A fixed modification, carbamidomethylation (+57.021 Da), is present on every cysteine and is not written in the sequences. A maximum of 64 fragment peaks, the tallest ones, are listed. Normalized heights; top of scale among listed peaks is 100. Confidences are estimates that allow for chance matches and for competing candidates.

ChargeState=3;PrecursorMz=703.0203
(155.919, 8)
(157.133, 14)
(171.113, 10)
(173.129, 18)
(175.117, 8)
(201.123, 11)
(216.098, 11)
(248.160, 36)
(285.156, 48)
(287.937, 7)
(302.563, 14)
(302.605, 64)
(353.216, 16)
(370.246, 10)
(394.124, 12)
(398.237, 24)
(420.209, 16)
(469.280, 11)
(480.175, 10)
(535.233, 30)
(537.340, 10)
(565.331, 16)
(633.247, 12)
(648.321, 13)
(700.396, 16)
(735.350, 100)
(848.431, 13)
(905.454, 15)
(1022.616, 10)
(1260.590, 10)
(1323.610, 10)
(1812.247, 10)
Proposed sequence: LGNLIAIYDDNGISIDGDTK
Estimated confidence: very strong, 99%
Molecular formula: C91H147N23O34; Monoisotopic mass: 2106.0481 Da; Error: -4.3 ppm; Intensity explained: 61%; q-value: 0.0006; From protein: Transketolase (ASPBRDRAFT_194499, A0A1L9UPI5); Position in protein: 178-197; Precursor neutral mass: 2106.039 Da
Ions assigned:
248.16  y2
420.21  y4
535.23  y5
648.32  y6
735.35  y7
848.43  y8
905.45  y9
171.11  b2
285.16  b3
398.24  b4
565.33  b6-NH3
370.25  a4
173.13  int. IS-CO
201.12  int. IS
394.12  int. YDD

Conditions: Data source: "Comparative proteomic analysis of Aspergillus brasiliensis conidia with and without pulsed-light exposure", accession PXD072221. The sample was obtained from Aspergillus brasiliensis CBS 101740. Digestion enzyme: trypsin. Instrument used: Q Exactive HF.